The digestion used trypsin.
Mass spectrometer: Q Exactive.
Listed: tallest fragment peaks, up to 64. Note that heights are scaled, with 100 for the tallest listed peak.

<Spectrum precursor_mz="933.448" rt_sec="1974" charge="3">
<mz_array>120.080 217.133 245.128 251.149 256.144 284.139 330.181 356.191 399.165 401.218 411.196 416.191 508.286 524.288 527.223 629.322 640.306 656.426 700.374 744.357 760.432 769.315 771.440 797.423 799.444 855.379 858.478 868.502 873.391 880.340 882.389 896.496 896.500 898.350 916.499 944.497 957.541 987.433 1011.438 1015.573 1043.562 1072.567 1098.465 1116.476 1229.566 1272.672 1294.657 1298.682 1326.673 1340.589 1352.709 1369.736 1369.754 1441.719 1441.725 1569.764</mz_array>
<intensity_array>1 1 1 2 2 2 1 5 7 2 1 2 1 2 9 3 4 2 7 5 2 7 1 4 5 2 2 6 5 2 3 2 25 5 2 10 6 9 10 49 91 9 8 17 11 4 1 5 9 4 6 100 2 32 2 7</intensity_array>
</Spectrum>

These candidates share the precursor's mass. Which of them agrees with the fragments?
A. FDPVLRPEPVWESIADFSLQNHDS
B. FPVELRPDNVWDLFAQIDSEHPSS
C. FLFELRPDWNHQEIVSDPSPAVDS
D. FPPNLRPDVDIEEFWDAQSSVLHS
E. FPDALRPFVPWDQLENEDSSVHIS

FPDALRPFVPWDQLENEDSSVHIS, candidate E. Totals of matched b and y ions: 1 for A, 1 for B, 0 for C, 3 for D and 13 for E.

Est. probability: 99%
Fragment ions: Imm-F (120.080), a2 (217.133), b2 (245.128), y3 (356.191), int(PWD) (399.165), int(SSVH) (411.196), int(PWDQ) (527.223), y6 (629.322), int(PWDQL) (640.306), b6 (700.374), b7 (797.423), y8-H2O (855.379), y8 (873.391), a8 (916.499), b8 (944.497), y9 (987.433), a9 (1015.573), b9 (1043.562), y10-H2O (1098.465), y10 (1116.476), y11 (1229.566), y12-NH3 (1340.589), b12 (1441.725), b13 (1569.764)